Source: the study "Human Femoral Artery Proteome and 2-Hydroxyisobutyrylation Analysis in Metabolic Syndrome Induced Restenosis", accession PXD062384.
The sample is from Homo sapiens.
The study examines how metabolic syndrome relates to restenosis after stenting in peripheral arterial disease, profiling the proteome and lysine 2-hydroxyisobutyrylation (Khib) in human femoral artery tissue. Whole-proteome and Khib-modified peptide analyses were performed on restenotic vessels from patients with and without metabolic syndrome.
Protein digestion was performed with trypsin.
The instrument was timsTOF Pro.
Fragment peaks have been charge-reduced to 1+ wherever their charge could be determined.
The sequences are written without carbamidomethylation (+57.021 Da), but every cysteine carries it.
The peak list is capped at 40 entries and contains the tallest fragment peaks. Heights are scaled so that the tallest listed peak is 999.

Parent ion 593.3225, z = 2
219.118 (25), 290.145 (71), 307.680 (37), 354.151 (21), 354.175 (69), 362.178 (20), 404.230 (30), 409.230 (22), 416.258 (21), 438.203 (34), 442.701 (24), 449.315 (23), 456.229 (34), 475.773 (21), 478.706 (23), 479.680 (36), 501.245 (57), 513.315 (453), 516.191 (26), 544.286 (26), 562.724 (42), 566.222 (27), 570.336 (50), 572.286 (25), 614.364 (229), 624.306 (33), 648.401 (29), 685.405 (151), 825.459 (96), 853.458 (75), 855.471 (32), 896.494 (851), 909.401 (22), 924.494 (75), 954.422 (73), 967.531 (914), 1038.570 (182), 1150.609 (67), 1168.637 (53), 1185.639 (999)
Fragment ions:
290.145,b_3+
307.680,y_6++
404.230,y_9-H2O++
416.258,y_4+
501.245,b_6+
513.315,y_5+
544.286,a_7+
572.286,b_7+
614.364,y_6+
685.405,y_7+
825.459,y_9+
896.494,y_10+
967.531,y_11+
1038.570,y_12+
1185.639,precursor+
Peptide call: FAAAT(-18.01)GATPIAGR, fairly confident, 85%; other, doubtful, 15%
Modifications: dehydration on T5; Error: +0.2 ppm; Share of listed intensity explained: 81%; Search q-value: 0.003; Precursor neutral mass: 1184.630 Da; Stretches of unproven order: T5-G6, I10-R13